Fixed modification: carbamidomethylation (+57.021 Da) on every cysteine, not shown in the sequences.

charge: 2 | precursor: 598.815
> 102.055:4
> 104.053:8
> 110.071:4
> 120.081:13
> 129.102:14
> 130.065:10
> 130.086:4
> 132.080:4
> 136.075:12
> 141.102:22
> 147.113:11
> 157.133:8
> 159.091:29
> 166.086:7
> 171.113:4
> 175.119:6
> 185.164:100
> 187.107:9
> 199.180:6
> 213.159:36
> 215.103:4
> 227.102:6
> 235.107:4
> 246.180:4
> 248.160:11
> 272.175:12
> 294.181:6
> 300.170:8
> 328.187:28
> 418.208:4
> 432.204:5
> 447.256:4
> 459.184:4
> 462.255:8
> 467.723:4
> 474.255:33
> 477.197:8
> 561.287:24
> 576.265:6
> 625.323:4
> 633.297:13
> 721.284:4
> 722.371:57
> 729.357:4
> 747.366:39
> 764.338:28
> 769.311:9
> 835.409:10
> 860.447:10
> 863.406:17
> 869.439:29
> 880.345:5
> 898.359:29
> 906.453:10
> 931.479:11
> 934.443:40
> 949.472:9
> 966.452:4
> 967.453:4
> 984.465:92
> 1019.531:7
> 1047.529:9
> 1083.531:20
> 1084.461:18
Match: IVDFPYSEVK, 99%
Modifications: none | Precursor neutral mass: 1195.615 Da | Stretches of unproven order: S7-E8
Ions assigned:
m/z 185.164: a2
m/z 984.465: y8
m/z 722.371: y6
m/z 213.159: b2
m/z 869.439: y7
m/z 328.187: b3
m/z 1083.531: y9
m/z 129.102: y1-H2O
m/z 120.081: immonium F
m/z 136.075: immonium Y
m/z 147.113: y1
m/z 187.107: int(VD-CO)
m/z 477.197: int(PYSE)
m/z 462.255: y4
m/z 576.265: int(PYSEV)
m/z 967.453: y8-H2O 13C
m/z 246.180: y2
m/z 966.452: y8-H2O
m/z 130.086: y1-NH3
m/z 625.323: y5
m/z 102.055: immonium E
m/z 215.103: int(VD)
Looks chimeric with: YSRPEMVAIWSPETK (3+, m/z 598.63): y2 248.160, y4 474.255, y5 561.287, b5 633.297, y6 747.366, b6 764.338, y7 860.447, b7 863.406, b8 934.443, b9 1047.529

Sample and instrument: Digestion protease: trypsin. Note that the data were acquired on Orbitrap Exploris 480 with HCD fragmentation.